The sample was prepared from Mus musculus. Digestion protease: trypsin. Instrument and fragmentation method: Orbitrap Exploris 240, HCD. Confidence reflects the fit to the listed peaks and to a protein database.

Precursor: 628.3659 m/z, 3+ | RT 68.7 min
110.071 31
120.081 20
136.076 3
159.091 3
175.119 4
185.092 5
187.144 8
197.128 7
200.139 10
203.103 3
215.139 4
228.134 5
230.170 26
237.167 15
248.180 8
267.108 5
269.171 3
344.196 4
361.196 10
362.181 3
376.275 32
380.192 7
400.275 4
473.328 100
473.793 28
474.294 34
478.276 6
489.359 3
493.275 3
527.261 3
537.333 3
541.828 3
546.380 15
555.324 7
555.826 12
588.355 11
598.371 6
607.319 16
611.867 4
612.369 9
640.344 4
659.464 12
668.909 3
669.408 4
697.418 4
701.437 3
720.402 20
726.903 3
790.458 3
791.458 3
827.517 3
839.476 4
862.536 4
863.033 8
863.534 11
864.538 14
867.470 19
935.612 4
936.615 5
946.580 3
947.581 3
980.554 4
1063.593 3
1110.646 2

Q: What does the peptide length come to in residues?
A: Length: 14 residues.

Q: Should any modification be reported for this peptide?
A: Yes, modified as follows: a TMT 6/10/11-plex tag on K14.

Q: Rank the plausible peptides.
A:
1. NIIHELFLTTLDPK[TMT6plex] - 99%

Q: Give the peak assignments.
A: 376.275 = y1, 473.328 = y2, 237.167 = y2++, 588.355 = y3, 701.437 = y4, 228.134 = b2, 478.276 = b4, 607.319 = b5, 720.402 = b6, 867.470 = b7, 980.554 = b8, 1063.593 = b9-H2O, 200.139 = a2, 839.476 = a7, 185.092 = internal TT-H2O, 187.144 = internal LT-CO, 197.128 = internal LT-H2O, 203.103 = internal TT, 215.139 = internal LT, 267.108 = internal HE, 362.181 = internal IHE-H2O, 380.192 = internal IHE, 493.275 = internal IIHE, 527.261 = internal HELF, 110.071 = imm(H), 120.081 = imm(F), 230.170 = whole tag

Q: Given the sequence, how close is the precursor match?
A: We calculate m/z 628.3662, so the error is -0.4 ppm.

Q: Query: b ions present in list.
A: b2, b4, b5, b6, b7 and b8.

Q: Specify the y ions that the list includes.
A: y1, y2, y3 and y4.